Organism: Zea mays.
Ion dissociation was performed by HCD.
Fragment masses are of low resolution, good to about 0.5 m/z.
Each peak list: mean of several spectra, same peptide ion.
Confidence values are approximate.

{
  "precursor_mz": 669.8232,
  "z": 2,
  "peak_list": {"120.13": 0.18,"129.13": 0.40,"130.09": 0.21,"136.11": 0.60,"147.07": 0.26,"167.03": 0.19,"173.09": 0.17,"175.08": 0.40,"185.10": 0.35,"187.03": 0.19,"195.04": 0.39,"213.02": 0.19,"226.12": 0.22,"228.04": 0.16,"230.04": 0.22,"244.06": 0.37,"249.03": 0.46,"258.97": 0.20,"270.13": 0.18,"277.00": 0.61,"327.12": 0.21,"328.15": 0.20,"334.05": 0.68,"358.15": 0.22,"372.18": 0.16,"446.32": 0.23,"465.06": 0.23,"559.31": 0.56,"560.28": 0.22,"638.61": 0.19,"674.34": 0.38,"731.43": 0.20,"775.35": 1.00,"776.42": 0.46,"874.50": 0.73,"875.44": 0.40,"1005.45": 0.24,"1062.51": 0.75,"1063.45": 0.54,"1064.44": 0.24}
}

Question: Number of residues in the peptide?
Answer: A total of 12 residues.

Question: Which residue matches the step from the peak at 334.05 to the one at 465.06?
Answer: The two peaks differ by 131.01; this matches methionine (M), residue mass 131.04.

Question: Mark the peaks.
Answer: 175.08 is y1, 446.32 is y4, 559.31 is y5, 674.34 is y6, 775.35 is y7, 874.50 is y8, 1005.45 is y9, 1062.51 is y10, 277.00 is b2, 334.05 is b3, 465.06 is b4, 228.04 is y2-18, 327.12 is y3-18, 258.97 is b2-18, 120.13 is a1, 249.03 is a2, 560.28 is y5 13C, 776.42 is y7 13C, 875.44 is y8 13C, 1063.45 is y10 13C

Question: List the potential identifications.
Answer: M[Oxidation]EGMVTDLTVAR [very high, 99%]

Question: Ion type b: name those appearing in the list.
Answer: b2, b3 and b4.

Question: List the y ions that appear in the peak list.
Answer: y1, y4, y5, y6, y7, y8, y9 and y10.

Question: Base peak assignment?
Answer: Identity of m/z 775.35: y7 - the last 7 residues (TDLTVAR), charge 1+.

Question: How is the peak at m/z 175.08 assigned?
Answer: Ion: y1. m/z: 175.08. Corresponds to the last residue (R), charge 1+.